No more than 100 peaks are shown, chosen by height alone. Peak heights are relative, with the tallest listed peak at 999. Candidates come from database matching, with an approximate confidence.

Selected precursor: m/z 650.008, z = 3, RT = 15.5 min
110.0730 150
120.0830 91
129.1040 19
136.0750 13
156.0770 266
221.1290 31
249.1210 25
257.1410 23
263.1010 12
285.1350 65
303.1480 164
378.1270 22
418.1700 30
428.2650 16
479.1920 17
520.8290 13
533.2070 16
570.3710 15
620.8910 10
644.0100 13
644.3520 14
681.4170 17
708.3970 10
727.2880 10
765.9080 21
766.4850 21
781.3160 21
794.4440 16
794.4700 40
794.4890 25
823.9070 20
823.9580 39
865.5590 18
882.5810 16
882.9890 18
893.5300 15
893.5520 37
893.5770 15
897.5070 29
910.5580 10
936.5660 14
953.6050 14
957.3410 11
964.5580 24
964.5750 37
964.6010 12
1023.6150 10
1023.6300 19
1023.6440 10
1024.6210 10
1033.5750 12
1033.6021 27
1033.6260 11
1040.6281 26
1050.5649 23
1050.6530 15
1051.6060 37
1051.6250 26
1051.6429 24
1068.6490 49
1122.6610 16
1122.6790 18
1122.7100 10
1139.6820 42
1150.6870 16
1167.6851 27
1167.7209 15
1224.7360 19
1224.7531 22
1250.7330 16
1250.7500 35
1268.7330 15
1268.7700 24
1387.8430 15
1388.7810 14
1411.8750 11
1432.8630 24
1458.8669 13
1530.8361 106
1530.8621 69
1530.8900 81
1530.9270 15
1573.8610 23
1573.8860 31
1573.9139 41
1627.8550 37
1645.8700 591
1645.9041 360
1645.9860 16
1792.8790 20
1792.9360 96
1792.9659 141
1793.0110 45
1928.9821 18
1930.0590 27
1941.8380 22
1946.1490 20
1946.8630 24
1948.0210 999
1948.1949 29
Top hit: IASRVRGAVASVTFDDFH - 90%
Calculated monoisotopic mass: 1946.9963 Da
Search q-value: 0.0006
Source protein: Major vault protein (MVP, Q14764)
Residues whose order the peaks leave open: I1-R4, V5-V9, A10-S11
Annotated peaks:
1645.87	b16
156.08	y1
303.15	y2
110.07	immonium H
1530.84	b15
1792.94	b17
120.08	immonium F
285.14	y2-18
1068.65	b11
794.47	b8-17
1051.61	b11-17
1627.86	b16-18
964.58	b10-17
418.17	y3
1167.69	b12
1040.63	a11
378.13	FDD internal
765.91	b15^2+
781.32	y6
428.27	b4
1150.69	b12-17
1250.73	b13-18
533.21	y4
893.53	b9-17
1268.73	b13
644.01	precursor-18^3+
708.40	b14^2+
910.56	b9

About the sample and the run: The specimen is from Homo sapiens. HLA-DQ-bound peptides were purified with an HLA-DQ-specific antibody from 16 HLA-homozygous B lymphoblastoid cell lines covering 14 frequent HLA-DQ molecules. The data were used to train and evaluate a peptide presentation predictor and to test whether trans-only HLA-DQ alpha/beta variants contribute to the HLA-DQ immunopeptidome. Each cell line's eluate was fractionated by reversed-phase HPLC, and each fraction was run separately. Sample conditions: run type: fraction series; strain: IHW09090; material: HLA-homozygous B lymphoblastoid cells; medium: RPMI with 15% fetal bovine serum and sodium pyruvate; extract: HLA-DQ-bound peptides (SPVL3 antibody affinity eluate); fraction: RP-HPLC fraction 22. No protease was added before measurement. Instrument | TripleTOF 5600.